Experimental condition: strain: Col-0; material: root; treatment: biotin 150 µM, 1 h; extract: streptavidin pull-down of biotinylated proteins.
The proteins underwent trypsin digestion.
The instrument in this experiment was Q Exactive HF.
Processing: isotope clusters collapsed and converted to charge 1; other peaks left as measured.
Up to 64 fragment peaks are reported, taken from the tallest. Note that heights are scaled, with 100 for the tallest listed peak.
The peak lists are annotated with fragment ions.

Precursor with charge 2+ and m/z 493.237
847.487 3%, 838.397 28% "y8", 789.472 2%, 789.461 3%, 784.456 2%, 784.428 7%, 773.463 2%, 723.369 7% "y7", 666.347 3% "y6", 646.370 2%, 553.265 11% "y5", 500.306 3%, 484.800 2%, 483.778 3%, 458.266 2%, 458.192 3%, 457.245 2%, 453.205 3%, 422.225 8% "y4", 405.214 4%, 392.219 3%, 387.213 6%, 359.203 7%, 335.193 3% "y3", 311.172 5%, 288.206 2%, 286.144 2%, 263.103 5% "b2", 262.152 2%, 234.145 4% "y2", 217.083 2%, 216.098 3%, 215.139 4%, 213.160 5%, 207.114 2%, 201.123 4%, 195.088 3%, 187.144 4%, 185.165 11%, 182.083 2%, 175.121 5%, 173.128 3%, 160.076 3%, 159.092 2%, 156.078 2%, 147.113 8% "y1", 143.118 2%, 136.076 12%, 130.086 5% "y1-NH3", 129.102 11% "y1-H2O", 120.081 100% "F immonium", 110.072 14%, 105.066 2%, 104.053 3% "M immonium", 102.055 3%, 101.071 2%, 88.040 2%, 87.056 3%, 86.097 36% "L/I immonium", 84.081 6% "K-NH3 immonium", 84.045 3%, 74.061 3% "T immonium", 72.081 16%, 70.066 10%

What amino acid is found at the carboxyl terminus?
Residue: lysine (K).

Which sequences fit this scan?
FN[Deamidated]GLMSTSK, 0.99

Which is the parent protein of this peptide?
tRNA (guanine(26)-N(2))-dimethyltransferase 1 (At5g15810, Q9LFU5), residues 167 to 175 (other genes whose proteins hold it: 3).